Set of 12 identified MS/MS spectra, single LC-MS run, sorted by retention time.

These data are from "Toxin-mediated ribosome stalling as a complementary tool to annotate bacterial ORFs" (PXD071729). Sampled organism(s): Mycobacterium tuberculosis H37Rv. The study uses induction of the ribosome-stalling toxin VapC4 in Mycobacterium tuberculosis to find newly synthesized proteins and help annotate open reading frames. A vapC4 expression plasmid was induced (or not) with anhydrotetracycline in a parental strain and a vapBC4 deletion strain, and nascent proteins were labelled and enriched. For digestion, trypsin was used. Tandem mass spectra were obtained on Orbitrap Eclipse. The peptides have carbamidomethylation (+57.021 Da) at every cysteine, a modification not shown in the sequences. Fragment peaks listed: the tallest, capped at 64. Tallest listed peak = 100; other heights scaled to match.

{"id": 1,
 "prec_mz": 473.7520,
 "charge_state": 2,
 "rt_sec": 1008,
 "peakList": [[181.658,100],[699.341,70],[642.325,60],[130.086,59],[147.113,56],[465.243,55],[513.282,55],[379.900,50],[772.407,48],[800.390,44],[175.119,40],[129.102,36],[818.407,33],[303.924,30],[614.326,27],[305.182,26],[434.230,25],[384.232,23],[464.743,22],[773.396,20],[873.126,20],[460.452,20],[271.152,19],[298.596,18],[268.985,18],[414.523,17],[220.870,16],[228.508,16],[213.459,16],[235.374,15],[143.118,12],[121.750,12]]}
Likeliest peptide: RNIEEGTK (0.99)
Fragment assignments: y1-H2O at 129.102, y1-NH3 at 130.086, y1 at 147.113, b2 at 271.152, y3 at 305.182, b3 at 384.232, y4 at 434.230, parent-H2O²⁺ at 464.743, parent-NH3²⁺ at 465.243, b4 at 513.282, a5 at 614.326, b5 at 642.325, b6 at 699.341, b7 at 800.390

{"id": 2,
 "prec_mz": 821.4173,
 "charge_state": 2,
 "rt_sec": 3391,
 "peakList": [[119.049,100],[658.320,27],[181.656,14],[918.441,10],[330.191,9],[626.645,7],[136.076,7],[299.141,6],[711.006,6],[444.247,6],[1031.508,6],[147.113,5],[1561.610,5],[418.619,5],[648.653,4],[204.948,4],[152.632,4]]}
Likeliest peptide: TGITTHIGSAGMAPEAK (0.90)
Fragment assignments: y1 at 147.113, y4 at 444.247, y10 at 918.441, y11 at 1031.508

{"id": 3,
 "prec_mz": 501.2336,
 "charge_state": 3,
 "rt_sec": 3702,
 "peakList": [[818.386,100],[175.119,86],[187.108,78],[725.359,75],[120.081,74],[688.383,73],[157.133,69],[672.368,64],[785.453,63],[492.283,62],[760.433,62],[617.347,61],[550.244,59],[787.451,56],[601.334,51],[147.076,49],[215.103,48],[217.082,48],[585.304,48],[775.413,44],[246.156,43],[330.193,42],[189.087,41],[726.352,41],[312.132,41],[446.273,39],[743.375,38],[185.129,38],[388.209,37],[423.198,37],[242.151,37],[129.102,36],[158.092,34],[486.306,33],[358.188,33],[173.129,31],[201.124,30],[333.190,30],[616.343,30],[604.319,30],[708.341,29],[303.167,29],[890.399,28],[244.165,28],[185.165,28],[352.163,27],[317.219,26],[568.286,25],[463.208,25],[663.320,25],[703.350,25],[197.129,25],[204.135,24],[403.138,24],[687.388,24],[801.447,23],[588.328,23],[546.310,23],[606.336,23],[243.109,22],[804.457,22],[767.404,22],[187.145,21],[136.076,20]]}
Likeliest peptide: DHVAPGFDLSQCR (0.90)
Fragment assignments: Imm-F at 120.081, y1-NH3 at 158.092, y1 at 175.119, b3 at 352.163, b4 at 423.198, y3 at 463.208, y4 at 550.244, y5 at 663.320

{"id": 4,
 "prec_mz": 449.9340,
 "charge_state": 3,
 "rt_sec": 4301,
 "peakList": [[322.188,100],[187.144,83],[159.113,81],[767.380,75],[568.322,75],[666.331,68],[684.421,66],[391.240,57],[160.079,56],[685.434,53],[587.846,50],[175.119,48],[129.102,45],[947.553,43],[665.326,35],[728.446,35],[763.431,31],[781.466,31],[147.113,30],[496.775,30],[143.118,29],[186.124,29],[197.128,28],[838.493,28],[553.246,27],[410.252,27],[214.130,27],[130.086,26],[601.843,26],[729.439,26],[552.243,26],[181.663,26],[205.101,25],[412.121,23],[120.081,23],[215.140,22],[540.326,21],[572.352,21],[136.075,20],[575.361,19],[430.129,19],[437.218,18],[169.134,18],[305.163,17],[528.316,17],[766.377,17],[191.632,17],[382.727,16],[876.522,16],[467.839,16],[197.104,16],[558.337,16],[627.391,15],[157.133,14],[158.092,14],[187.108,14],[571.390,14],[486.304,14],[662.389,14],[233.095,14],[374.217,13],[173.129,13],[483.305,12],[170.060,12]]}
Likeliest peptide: SVTIALTATTGGKK (0.90)
Fragment assignments: y1-H2O at 129.102, y1-NH3 at 130.086, y1 at 147.113, a2 at 159.113, b2 at 187.108, y7 at 662.389, y8 at 763.431, y9 at 876.522, y10 at 947.553

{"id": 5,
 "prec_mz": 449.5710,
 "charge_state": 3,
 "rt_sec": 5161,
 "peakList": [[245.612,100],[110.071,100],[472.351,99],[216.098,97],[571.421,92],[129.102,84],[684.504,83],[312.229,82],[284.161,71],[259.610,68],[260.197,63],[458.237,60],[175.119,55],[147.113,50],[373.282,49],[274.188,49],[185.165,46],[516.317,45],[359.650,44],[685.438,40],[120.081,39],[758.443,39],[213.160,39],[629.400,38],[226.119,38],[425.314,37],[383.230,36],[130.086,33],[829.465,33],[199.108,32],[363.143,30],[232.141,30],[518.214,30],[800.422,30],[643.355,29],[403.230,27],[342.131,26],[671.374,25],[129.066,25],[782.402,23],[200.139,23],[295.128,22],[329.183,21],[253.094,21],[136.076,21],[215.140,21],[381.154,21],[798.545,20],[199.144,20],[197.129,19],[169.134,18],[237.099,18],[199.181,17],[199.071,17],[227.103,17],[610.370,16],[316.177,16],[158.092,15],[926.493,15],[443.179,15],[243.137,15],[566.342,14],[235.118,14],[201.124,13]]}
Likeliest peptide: HPVSPWGKPEGR (0.90)
Fragment assignments: Imm-H at 110.071, y1-NH3 at 158.092, y1 at 175.119, y2 at 232.141, b2 at 235.118, b3-H2O at 316.177, y4 at 458.237, y6 at 643.355, y8 at 926.493
Further peaks fit a co-eluting peptide: TNIVVLIK, charge 2, m/z 450.30; its peaks: y1 at 147.113, b2 at 216.098, y2 at 260.197, b3 at 329.183, y3 at 373.282, y4 at 472.351, y5 at 571.421, y6 at 684.504, y7 at 798.545

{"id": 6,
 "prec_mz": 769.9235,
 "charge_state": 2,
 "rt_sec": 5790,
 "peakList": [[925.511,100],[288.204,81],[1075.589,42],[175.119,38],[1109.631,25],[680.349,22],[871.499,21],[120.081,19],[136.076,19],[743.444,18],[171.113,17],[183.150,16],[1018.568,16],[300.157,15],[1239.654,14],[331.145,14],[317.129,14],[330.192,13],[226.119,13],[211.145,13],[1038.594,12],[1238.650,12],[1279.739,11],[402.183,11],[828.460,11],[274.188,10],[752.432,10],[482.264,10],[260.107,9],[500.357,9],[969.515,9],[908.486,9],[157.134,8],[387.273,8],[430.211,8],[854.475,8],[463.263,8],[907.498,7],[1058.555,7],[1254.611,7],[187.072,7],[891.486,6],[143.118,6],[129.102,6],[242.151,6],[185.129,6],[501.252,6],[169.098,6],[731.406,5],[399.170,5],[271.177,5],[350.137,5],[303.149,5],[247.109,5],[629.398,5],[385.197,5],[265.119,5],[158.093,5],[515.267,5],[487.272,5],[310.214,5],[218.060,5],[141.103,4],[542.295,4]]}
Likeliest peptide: VCGIALPPGLVEASR (0.99)
Fragment assignments: y1-NH3 at 158.093, y1 at 175.119, int(GIA) at 242.151, b2 at 260.107, int(VEA) at 300.157, b3 at 317.129, int(CGI) at 331.145, int(CGIA) at 402.183, b4 at 430.211, y9²⁺ at 463.263, b5 at 501.252, y7 at 731.406, y8 at 828.460, y9-H2O at 907.498, y9-NH3 at 908.486, y9 at 925.511, y10 at 1038.594, y11 at 1109.631, y13 at 1279.739

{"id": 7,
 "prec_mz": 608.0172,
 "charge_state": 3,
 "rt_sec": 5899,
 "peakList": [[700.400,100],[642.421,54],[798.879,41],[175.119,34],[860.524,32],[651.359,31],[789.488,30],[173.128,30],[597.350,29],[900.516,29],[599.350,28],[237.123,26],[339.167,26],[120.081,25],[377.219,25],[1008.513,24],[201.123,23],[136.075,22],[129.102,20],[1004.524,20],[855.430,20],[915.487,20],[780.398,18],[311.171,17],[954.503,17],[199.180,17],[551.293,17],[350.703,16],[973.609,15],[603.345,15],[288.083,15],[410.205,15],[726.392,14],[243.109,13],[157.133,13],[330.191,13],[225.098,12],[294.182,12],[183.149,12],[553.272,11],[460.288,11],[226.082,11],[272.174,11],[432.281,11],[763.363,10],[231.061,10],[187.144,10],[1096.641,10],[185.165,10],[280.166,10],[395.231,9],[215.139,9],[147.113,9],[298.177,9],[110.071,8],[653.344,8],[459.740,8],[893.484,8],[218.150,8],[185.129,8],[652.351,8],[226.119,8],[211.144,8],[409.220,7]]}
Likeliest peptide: TVLESVPPVTVPSEIVR (0.90)
Fragment assignments: a2 at 173.128, y1 at 175.119, b2 at 201.123, int(PVT-H2O) at 280.166, int(VPP) at 294.182, int(PVT) at 298.177, y6²⁺ at 350.703, int(PPVT) at 395.231, y11²⁺ at 597.350, y5 at 603.345, y6 at 700.400, y8 at 900.516, y10 at 1096.641

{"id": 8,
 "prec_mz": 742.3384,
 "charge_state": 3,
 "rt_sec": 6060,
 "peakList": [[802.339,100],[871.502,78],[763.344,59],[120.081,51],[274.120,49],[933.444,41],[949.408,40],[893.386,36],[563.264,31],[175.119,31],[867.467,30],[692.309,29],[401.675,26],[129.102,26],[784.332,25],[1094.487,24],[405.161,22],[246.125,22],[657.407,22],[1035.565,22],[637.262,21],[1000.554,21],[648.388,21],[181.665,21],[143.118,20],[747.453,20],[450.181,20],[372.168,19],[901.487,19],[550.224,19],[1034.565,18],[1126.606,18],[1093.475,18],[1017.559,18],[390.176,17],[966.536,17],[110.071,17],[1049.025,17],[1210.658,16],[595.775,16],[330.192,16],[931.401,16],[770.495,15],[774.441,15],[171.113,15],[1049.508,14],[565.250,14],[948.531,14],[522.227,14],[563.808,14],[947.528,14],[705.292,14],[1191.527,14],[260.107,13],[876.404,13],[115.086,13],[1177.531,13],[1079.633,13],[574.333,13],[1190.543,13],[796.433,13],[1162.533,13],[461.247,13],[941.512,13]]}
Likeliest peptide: AAMQYAQEVAGGVFPADEHSF (0.90)
Fragment assignments: Imm-H at 110.071, a2 at 115.086, Imm-F at 120.081, a3 at 246.125, b3 at 274.120, y3-H2O at 372.168, y3 at 390.176, y7²⁺ at 401.675, int(PADEH) at 550.224, b5 at 565.250, int(PADEHS) at 637.262, y6 at 705.292, y7-H2O at 784.332, y7 at 802.339, b8 at 893.386, y8-H2O at 931.401, y8 at 949.408, y11 at 1162.533, b12 at 1177.531
Further peaks fit a co-eluting peptide: AVGVLHAVAESPCGLAELCDR, charge 3, m/z 742.03; its peaks: b2 at 171.113, y1 at 175.119, y3 at 450.181, y4 at 563.264, b7 at 648.388, y5 at 692.309, b8 at 747.453, y6 at 763.344, y8 at 933.444, b10 at 947.528, b11 at 1034.565, y9 at 1093.475

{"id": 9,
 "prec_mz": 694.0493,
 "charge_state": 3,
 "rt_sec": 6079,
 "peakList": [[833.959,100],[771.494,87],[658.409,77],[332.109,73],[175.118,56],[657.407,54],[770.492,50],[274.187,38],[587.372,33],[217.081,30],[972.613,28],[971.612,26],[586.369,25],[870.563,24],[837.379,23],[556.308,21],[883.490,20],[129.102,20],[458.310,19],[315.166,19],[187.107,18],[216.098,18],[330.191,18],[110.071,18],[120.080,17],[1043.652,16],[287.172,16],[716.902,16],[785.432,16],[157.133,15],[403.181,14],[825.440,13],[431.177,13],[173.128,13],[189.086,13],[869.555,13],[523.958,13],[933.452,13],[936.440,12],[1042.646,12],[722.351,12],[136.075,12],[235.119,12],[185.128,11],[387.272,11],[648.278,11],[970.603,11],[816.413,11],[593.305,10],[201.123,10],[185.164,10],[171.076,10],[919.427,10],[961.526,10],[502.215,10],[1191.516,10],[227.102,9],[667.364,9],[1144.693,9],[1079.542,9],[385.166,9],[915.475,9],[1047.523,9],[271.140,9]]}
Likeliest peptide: SAGVVPHVENLTRPTYALR (0.90)
Fragment assignments: Imm-H at 110.071, Imm-Y at 136.075, y1 at 175.118, b3 at 216.098, a4 at 287.172, b4 at 315.166, y11²⁺ at 667.364, y12²⁺ at 716.902, y13²⁺ at 785.432, y14-NH3²⁺ at 825.440, y14²⁺ at 833.959, y15²⁺ at 883.490, y17²⁺ at 961.526

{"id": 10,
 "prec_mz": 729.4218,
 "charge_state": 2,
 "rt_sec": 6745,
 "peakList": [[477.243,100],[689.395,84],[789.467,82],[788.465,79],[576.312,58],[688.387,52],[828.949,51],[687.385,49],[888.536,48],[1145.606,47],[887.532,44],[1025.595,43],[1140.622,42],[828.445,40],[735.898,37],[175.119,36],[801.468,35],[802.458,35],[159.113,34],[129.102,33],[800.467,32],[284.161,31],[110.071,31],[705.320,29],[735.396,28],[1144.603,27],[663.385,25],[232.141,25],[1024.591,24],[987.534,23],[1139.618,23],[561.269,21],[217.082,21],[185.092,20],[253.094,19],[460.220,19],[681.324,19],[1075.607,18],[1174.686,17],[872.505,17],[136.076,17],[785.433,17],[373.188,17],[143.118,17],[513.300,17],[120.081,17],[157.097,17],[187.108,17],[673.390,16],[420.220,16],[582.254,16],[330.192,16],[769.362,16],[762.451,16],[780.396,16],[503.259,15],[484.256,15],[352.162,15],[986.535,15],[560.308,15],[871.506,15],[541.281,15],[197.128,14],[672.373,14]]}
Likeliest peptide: SPVVEALVGLGFAAK (0.90)
Fragment assignments: Imm-F at 120.081, y1-H2O at 129.102, a2 at 157.097, b2 at 185.092, b3 at 284.161, y7 at 663.385, y8 at 762.451, y11 at 1075.607, y12 at 1174.686

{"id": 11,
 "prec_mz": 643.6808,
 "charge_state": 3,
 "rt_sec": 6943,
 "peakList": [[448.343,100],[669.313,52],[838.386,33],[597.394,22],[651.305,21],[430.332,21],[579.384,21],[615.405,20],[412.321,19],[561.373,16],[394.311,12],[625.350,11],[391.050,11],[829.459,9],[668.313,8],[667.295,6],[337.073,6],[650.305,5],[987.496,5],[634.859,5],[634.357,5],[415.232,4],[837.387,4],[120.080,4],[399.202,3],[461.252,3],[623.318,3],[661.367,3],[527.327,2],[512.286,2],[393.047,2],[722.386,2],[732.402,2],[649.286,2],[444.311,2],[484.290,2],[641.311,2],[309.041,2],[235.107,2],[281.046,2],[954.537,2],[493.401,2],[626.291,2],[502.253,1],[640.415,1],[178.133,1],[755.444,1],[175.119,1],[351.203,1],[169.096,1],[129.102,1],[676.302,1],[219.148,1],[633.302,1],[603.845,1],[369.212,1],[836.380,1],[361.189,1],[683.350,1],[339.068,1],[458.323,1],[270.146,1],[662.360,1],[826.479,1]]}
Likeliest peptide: VFNLDPPFGIPATVWQK (0.90)
Fragment assignments: Imm-F at 120.080, y1-H2O at 129.102, a2 at 219.148, b3 at 361.189, y7²⁺ at 415.232, y3 at 461.252, y5 at 661.367, y12-NH3²⁺ at 662.360, y6 at 732.402, y7 at 829.459, b9 at 987.496

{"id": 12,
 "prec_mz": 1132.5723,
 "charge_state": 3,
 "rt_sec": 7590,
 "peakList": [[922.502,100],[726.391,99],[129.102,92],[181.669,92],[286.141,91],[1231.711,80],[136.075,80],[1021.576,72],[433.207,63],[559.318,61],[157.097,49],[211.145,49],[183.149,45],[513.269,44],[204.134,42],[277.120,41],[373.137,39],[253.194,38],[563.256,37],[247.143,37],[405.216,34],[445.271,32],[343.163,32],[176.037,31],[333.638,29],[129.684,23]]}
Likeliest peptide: GVEFVEDQLGIDNLYEAANSPLVSYLNNALK (0.90)
Fragment assignments: a2 at 129.102, Imm-Y at 136.075, b2 at 157.097, int(PL-CO) at 183.149, int(PL) at 211.145, int(FV) at 247.143, int(EF) at 277.120, b3 at 286.141, int(IDN) at 343.163, int(EDQ) at 373.137, a4 at 405.216, b4 at 433.207, y4 at 445.271, y5 at 559.318, y8 at 922.502, y9 at 1021.576, y11 at 1231.711